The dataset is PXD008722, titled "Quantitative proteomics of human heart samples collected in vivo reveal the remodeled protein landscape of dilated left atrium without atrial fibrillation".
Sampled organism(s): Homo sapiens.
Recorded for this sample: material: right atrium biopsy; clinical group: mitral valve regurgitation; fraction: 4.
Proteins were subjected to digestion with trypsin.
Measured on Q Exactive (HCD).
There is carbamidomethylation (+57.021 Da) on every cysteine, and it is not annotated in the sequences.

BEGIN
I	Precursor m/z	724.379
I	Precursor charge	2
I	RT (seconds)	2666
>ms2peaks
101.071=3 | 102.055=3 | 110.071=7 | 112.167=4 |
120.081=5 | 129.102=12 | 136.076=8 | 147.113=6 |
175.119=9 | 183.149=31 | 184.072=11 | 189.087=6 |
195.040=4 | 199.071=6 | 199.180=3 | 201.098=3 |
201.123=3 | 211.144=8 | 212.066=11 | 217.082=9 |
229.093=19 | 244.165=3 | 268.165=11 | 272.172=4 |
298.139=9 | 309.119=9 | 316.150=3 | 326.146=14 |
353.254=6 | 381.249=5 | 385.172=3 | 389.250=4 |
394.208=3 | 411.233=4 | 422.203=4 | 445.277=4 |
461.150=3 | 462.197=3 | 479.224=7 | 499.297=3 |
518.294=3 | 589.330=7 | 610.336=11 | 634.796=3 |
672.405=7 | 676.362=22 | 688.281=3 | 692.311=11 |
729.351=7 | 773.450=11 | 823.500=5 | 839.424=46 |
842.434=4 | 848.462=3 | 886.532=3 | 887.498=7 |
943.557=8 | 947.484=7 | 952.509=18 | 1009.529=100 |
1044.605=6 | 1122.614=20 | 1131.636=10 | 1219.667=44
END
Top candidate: NNPIGLYSAETLR
P(correct): 99%
Modifications: none
Molecular formula: C63H102N18O21
Explained intensity: 65%
Bonds covered: 10 of 12
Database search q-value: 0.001
Peptide ends: one end was not made by the enzyme
Fragment annotation: [(1009.529, "y(9)"), (839.424, "y(7)"), (1219.667, "y(11)"), (183.149, "internal PI-CO"), (676.362, "y(6)"), (1122.614, "y(10)"), (229.093, "b(2)"), (952.509, "y(8)"), (326.146, "b(3)"), (610.336, "y(11)++"), (212.066, "b(2)-NH3"), (268.165, "internal PIG"), (309.119, "b(3)-NH3"), (175.119, "y(1)"), (136.076, "immonium Y"), (211.144, "internal PI"), (479.224, "b(5)-NH3"), (589.330, "y(5)"), (381.249, "internal PIGL"), (422.203, "b(4)-NH3"), (389.250, "y(3)"), (201.098, "a(2)"), (518.294, "y(4)"), (102.055, "immonium E")]